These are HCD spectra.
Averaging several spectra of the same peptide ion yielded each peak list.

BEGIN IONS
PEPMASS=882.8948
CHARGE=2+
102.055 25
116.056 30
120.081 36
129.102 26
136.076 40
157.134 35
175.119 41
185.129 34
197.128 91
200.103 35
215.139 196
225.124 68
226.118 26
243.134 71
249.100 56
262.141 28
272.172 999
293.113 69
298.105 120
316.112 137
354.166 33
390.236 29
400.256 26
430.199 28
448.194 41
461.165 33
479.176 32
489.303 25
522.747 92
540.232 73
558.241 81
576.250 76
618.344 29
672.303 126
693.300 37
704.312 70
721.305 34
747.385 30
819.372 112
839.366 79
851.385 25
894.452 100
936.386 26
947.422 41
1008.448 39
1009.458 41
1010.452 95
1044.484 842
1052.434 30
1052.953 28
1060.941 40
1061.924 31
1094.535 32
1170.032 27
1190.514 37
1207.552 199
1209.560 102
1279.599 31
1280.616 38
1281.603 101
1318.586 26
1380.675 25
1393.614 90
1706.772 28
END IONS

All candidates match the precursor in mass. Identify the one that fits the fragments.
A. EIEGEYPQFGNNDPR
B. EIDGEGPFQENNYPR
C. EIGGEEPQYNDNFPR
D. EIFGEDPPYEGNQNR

EIEGEYPQFGNNDPR, choice A. Per candidate, the matched b and y ions number 11 for A, 4 for B, 4 for C and 4 for D.

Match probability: 0.99
Explained peaks: 102.055: a1, 120.081: imm. F, 136.076: imm. Y, 175.119: y1, 215.139: a2, 225.124: b2-H2O, 226.118: int(PQ), 243.134: b2, 272.172: y2, 293.113: int(EY), 298.105: int(EGE-H2O), 316.112: int(EGE), 354.166: b3-H2O, 479.176: int(EGEY), 522.747: y9^2+, 540.232: b5-H2O, 558.241: b5, 672.303: y6, 693.300: a6, 721.305: b6, 819.372: y7, 1044.484: y9, 1190.514: y10-NH3, 1207.552: y10, 1318.586: y11-H2O, 1393.614: y12